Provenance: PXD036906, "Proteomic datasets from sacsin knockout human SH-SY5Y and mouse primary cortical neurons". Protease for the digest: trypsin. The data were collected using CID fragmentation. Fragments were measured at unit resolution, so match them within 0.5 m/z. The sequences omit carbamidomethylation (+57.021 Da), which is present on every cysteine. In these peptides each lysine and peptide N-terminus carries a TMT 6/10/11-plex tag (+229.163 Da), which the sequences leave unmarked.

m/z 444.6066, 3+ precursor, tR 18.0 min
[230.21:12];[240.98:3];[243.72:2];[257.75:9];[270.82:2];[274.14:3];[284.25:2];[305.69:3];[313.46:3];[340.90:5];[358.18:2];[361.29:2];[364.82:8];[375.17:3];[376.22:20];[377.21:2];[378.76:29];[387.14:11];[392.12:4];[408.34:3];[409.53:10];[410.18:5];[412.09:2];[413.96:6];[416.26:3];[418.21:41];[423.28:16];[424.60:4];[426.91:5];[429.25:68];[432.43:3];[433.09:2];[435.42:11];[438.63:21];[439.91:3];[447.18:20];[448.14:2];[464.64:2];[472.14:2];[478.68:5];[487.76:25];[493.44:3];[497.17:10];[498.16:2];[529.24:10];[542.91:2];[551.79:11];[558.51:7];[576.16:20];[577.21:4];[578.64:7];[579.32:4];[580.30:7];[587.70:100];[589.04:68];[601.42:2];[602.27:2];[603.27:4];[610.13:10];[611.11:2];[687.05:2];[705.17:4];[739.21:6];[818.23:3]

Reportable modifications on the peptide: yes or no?
The answer is no.

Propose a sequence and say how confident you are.
QRLEEAK, 99%

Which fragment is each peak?
376.22 -> y1 | 447.18 -> y2 | 576.16 -> y3 | 705.17 -> y4 | 409.53 -> y5^2 | 487.76 -> y6^2 | 257.75 -> b2^2 | 378.76 -> b4^2 | 429.25 -> y2-H2O | 497.17 -> b2-NH3 | 438.63 -> parent-H2O^3 | 377.21 -> y1 isotope | 448.14 -> y2 isotope | 498.16 -> b2-NH3 isotope | 577.21 -> y3 isotope

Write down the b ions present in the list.
b2 and b4.